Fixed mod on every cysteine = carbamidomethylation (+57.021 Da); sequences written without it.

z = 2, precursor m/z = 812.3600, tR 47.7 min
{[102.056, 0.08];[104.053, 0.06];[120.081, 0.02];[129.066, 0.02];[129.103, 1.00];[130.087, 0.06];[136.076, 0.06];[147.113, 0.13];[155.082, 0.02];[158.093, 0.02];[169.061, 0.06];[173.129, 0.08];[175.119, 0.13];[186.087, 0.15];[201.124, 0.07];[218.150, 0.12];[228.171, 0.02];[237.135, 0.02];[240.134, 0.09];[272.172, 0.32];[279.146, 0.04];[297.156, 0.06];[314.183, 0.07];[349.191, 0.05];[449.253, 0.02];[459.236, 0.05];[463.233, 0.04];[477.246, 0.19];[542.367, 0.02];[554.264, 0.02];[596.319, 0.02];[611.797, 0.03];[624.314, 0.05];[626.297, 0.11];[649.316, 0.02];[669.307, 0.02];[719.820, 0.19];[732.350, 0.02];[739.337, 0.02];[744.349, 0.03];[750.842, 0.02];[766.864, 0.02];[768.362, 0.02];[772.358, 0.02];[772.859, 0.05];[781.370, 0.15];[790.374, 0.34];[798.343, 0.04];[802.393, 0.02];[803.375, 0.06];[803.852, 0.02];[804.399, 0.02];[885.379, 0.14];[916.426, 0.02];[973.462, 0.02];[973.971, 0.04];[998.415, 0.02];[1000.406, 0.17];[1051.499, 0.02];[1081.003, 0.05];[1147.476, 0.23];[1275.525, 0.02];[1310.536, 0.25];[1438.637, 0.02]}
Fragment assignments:
- imm. M, 104.053
- imm. F, 120.081
- y1-H2O, 129.103
- y1-NH3, 130.087
- imm. Y, 136.076
- y1, 147.113
- a2, 158.093
- b2-NH3, 169.061
- b2, 186.087
- y2-NH3, 201.124
- y2, 218.150
- b3-NH3, 297.156
- b3, 314.183
- y3, 349.191
- a4, 449.253
- b4-H2O, 459.236
- y4, 463.233
- b4, 477.246
- int KYFD, 554.264
- a5, 596.319
- b5, 624.314
- y5, 626.297
- y12 2+, 719.820
- b6, 739.337
- y7, 798.343
- prec-NH3 2+, 803.852
- y8, 885.379
- b9, 998.415
- y9, 1000.406
- y10, 1147.476
- b11, 1275.525
- y11, 1310.536
- y12, 1438.637
Putative IDs: {"GQKYFDSGDYNMAK": "99%"}
Modified residues: none; Chemical formula: C71H102N18O24S; Error: +1.2 ppm; Backbone bonds with an ion: 11 of 13

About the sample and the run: Organism: Homo sapiens. Sample conditions: strain: K562; material: cytoplasmic fraction; extract: total protein; method: nanoLC-MS/MS Q Exactive Plus, data-dependent. The peptides come from proteins digested with trypsin. For these spectra the fragmentation method was HCD.